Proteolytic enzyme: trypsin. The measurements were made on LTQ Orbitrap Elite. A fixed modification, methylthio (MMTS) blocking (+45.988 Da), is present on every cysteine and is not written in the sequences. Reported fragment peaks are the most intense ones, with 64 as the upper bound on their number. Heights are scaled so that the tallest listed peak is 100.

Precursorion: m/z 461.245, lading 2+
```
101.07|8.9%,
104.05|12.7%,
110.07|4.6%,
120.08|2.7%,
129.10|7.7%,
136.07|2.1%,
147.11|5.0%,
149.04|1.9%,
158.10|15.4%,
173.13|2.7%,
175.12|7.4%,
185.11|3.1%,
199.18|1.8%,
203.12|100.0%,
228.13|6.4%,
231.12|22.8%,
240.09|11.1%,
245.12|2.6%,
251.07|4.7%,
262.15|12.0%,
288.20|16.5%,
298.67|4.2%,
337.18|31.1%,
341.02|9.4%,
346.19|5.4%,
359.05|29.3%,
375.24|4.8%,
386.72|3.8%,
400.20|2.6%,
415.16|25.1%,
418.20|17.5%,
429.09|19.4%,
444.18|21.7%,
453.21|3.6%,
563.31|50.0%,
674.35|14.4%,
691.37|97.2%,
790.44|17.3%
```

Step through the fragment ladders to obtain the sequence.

Precursor at m/z 461.245 and 2+, hence neutral mass 920.475 Da.

Starting from water plus a proton (19.018), the y series reads from the C-terminus:
y1 175.12: +156.10 = R
y2 262.15: +87.03 = S
y3 375.24: +113.09 = L/I
y5 563.31: +188.07 = a gap that may be G + M, or S + T (this step gives no order)
y6 691.37: +128.06 = Q
y7 790.44: +99.07 = V
Subtracting the last y ion from MH+: 131.04 = M

Result: MVQ[188.07]LSR, incomplete where a mass is shown. L is written for L/I.

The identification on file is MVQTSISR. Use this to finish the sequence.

- TS: calculated 188.080, observed 188.07
Peptide mass: 920.475 Da (calculated).

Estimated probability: 0.99
Fragment ions: 101.07: imm. Q, 104.05: imm. M, 175.12: y_1, 203.12: a_2, 228.13: int. VQ, 231.12: b_2, 245.12: y_2-NH3, 262.15: y_2, 337.18: y_6-H2O 2+, 346.19: y_6 2+, 375.24: y_3, 386.72: y_7-H2O 2+, 563.31: y_5, 674.35: y_6-NH3, 691.37: y_6, 790.44: y_7